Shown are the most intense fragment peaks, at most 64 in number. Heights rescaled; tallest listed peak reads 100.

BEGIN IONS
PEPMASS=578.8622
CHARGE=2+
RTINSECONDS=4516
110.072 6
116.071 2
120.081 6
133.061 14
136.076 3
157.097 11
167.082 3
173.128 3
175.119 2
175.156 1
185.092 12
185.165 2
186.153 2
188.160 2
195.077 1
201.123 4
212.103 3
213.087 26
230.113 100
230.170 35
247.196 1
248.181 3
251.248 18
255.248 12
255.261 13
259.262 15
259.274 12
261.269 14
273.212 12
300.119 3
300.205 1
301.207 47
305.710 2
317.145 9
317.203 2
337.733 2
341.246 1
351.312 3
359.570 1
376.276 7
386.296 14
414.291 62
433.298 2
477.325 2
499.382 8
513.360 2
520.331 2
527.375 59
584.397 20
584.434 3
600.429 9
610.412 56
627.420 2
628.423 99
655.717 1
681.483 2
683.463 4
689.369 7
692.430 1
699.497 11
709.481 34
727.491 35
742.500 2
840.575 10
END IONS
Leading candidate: [TMT6plex]-AILTVLSPN
Chance of being right: 99%
Modified residues: a TMT 6/10/11-plex tag on the N-terminus
Elemental formula: C50[13C]4H94N11[15N]O15
Calculated mass: 1155.7066 Da
Precursor error: +2.8 ppm
Share of listed intensity explained: 78%
Observed mass: 1155.710 Da
Termini: one end was not made by the enzyme
Explained peaks: 133.061 (y1) | 157.097 (int(SP-CO)) | 167.082 (int(SP-H2O)) | 173.128 (int(TV-CO)) | 185.092 (int(SP)) | 201.123 (int(TV)) | 212.103 (y2-H2O) | 213.087 (y2-NH3) | 230.113 (y2) | 230.170 (tag ion) | 273.212 (a1) | 300.119 (y3-NH3) | 301.207 (b1) | 317.145 (y3) | 386.296 (a2) | 414.291 (b2) | 499.382 (a3) | 527.375 (b3) | 600.429 (a4) | 610.412 (b4-H2O) | 628.423 (b4) | 699.497 (a5) | 709.481 (b5-H2O) | 727.491 (b5) | 840.575 (b6)

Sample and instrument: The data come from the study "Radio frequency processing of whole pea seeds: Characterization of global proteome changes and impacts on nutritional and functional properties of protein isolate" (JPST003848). The sample was taken from Lathyrus oleraceus subsp. oleraceus. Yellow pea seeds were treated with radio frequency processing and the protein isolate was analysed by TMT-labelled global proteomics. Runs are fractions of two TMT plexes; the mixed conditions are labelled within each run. Sample conditions: material: seed protein isolate. Proteolysis: trypsin. Spectrometer: Q Exactive.